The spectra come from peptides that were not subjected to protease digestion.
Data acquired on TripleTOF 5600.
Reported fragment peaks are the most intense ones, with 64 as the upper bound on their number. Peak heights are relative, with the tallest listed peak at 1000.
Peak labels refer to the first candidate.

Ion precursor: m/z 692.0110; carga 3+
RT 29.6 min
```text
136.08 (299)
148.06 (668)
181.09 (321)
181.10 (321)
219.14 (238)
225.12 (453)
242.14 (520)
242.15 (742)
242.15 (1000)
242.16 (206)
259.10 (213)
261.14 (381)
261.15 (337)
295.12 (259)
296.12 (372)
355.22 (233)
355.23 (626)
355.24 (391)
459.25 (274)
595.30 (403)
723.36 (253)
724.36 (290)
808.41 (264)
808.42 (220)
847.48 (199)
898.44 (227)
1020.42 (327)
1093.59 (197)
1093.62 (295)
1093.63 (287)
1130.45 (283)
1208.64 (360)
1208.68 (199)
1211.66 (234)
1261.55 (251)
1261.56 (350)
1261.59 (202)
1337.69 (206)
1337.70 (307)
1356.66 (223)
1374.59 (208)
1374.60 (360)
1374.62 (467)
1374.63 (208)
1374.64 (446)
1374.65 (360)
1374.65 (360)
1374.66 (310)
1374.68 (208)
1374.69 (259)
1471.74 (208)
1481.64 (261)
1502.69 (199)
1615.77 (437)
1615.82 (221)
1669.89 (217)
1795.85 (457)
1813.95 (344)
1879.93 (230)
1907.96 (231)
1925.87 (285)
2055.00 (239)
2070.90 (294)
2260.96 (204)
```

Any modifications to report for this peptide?
Modifications to report: none.

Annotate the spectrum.
- 136.08: immonium Y
- 148.06: y1
- 225.12: b2-NH3
- 242.15: b2
- 261.14: y2
- 355.23: b3
- 459.25: y4
- 808.41: b13++
- 847.48: b7
- 898.44: b15-H2O++
- 1093.62: b9
- 1208.64: b10
- 1337.69: b11
- 1615.77: b13
- 1795.85: b15-H2O

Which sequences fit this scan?
IQLIQNHFVDEYDPTIE [confident, 99%]

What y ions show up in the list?
y1, y2 and y4.

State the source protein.
GTPase HRas (HRAS, P01112), residues 21 to 37 (shared; other genes: 2).

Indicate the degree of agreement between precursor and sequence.
The expected m/z is 692.0091, making the error +2.7 ppm.

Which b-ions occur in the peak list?
b2, b3, b7, b9, b10, b11 and b13.